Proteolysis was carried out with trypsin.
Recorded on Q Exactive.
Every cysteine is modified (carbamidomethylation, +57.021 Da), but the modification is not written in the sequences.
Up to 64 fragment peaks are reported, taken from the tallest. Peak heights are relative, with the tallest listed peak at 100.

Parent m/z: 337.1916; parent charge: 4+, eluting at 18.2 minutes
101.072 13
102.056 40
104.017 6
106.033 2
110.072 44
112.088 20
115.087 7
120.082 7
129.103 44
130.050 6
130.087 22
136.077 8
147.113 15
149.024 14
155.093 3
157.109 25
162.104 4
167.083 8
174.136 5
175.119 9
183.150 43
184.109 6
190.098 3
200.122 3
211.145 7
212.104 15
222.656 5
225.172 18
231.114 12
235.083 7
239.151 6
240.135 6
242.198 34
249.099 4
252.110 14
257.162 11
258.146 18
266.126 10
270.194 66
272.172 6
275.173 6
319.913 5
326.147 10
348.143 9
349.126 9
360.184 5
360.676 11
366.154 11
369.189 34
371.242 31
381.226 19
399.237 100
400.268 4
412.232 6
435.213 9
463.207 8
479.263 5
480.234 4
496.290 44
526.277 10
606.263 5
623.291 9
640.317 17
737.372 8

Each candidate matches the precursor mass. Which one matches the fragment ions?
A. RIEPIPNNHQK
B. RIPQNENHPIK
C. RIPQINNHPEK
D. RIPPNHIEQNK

A, that is, RIEPIPNNHQK.

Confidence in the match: almost certain
Peak identities: [(101.072, "immonium Q"), (102.056, "immonium E"), (110.072, "immonium H"), (112.088, "immonium R-17"), (129.103, "y1-18"), (130.087, "y1-17"), (147.113, "y1"), (183.150, "internal PI-28"), (184.109, "internal PN-28"), (200.122, "b3^2+"), (211.145, "internal PI"), (212.104, "internal PN"), (240.135, "b4-17^2+"), (242.198, "a2"), (252.110, "internal NH"), (257.162, "y2-18"), (258.146, "y2-17"), (266.126, "internal HQ"), (270.194, "b2"), (275.173, "y2"), (326.147, "internal PNN"), (360.676, "y6-17^2+"), (366.154, "internal NNH"), (369.189, "y6^2+"), (371.242, "a3"), (381.226, "b3-18"), (399.237, "b3"), (412.232, "y3"), (463.207, "internal PNNH"), (479.263, "b4-17"), (496.290, "b4"), (526.277, "y4"), (623.291, "y5-17"), (640.317, "y5"), (737.372, "y6")]